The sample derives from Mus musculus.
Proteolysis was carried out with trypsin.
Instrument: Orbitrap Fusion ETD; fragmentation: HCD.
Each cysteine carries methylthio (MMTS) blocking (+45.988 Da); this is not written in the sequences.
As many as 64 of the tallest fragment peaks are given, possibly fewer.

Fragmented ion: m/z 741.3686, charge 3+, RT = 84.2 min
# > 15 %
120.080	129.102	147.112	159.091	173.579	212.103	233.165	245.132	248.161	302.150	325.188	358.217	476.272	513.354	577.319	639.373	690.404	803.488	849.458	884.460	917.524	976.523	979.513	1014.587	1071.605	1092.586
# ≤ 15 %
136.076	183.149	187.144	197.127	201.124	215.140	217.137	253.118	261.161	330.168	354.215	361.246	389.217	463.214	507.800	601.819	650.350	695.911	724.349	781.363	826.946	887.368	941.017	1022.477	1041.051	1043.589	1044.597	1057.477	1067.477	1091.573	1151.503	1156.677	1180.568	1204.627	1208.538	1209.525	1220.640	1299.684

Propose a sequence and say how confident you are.
KIWCFGPDGTGPNILTDITK
Probability correct: 99%

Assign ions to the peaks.
y1 (147.112), y2 (248.161), y3 (361.246), y4 (476.272), y5 (577.319), y6 (690.404), y7 (803.488), y8 (917.524), y9 (1014.587), y9(2+) (507.800), y10 (1071.605), b6 (781.363), b10 (1151.503), b11 (1208.538), y1-18 (129.102), int(FGP) (302.150), int(PNI) (325.188), int(LTD) (330.168), F immonium (120.080), W immonium (159.091)

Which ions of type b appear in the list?
b6, b10 and b11.

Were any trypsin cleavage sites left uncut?
1; cleavage was missed after K1.